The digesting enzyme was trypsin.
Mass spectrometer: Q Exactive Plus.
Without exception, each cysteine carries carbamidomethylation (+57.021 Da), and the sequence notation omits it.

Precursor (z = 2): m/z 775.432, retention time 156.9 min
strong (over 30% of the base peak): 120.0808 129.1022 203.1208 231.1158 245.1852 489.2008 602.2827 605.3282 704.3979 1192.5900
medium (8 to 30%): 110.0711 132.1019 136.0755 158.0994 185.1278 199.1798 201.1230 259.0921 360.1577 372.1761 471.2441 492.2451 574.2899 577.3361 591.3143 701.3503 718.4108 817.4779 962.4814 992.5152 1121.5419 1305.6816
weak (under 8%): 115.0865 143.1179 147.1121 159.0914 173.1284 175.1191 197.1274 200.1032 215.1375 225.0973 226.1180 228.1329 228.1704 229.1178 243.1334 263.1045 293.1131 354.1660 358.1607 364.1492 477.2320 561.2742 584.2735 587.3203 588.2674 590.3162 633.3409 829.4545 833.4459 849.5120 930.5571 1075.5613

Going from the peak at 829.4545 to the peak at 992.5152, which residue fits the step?
The match is tyrosine (Y): gap 163.0607, residue mass 163.0633.

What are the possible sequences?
{"MVEEIVKYEALLL": "99%"}

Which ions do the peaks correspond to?
y1 at 132.10, imm. Y at 136.08, int(AL) at 185.13, int(VE-28) at 201.12, a2 at 203.12, int(EI-28) at 215.14, int(VK) at 228.17, int(VE) at 229.12, b2 at 231.12, int(EI) at 243.13, y2 at 245.19, int(EE) at 259.09, int(YE) at 293.11, int(EEI-18) at 354.17, int(VEE) at 358.16, b3 at 360.16, int(YEA) at 364.15, int(EEI) at 372.18, int(VEEI) at 471.24, int(YEAL) at 477.23, b4 at 489.20, int(KYEA) at 492.25, b9^2+ at 561.27, a5 at 574.29, b5-18 at 584.27, b5 at 602.28, b6 at 701.35, b7 at 829.45, y7 at 849.51, y8-18 at 930.56, b8 at 992.52, b9 at 1121.54, b10 at 1192.59, b11 at 1305.68

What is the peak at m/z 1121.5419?
The ion b9 gives the peak at m/z 1121.5419; it corresponds to the first 9 residues (MVEEIVKYE), charge 1+.

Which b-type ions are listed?
b2, b3, b4, b5, b6, b7, b8, b9, b10 and b11.